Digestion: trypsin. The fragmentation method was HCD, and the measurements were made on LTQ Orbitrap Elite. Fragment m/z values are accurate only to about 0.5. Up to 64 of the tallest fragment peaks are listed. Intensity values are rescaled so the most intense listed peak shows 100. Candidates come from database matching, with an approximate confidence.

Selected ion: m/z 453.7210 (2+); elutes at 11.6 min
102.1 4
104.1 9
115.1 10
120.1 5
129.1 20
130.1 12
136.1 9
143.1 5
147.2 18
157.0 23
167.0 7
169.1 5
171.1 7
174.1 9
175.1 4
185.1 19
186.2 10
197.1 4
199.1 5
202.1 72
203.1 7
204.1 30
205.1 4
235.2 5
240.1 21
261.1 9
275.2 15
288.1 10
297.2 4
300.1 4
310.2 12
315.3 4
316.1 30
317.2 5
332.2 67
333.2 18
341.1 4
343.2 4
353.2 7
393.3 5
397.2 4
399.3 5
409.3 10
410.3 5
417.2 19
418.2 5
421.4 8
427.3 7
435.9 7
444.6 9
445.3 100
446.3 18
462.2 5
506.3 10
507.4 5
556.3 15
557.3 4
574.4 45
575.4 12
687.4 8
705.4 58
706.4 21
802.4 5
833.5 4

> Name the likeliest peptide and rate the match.
SNMEIGAGK [99%]

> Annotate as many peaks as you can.
imm. M 104.1 | y1-H2O 129.1 | y1 147.2 | a2 174.1 | b2-NH3 185.1 | b2 202.1 | y2 204.1 | y3 275.2 | b3-NH3 316.1 | y4 332.2 | b3 333.2 | y7++ 353.2 | y5-H2O 427.3 | precursor-H2O++ 444.6 | y5 445.3 | y5 M+1 446.3 | b4 462.2 | y6-H2O 556.3 | y6 574.4 | y6 M+1 575.4 | y7-H2O 687.4 | y7 705.4 | y7 M+1 706.4 | y8-NH3 802.4

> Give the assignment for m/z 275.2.
That's y3 at m/z 275.2, in other words the last 3 residues (AGK), charge 1+.